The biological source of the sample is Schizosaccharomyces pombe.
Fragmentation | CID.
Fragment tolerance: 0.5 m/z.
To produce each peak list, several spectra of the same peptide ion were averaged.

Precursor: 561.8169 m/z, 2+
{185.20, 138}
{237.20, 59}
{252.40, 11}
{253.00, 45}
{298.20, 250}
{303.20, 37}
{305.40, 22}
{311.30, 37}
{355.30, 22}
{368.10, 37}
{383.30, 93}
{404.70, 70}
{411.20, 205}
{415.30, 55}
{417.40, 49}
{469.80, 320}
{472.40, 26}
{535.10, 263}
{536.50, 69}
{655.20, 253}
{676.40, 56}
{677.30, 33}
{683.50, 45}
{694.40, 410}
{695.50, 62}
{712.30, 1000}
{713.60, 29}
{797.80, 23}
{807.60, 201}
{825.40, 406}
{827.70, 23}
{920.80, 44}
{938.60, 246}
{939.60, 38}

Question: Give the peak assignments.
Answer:
655.20  y(6)
712.30  y(7) +G
825.40  y(8) +L
938.60  y(9) +L
469.80  y(9)++
185.20  b(2) +AL
298.20  b(3) +L
411.20  b(4) +L
683.50  b(7) +GTN
237.20  y(2)-H2O
383.30  a(4)
939.60  y(9) isotope

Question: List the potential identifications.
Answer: ALLLGTNNAHV (near certain)

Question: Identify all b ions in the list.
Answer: b2, b3, b4 and b7.

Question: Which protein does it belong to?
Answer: LIMR family protein C622.11 (SPCC622.11, O94599), residues 552 to 562.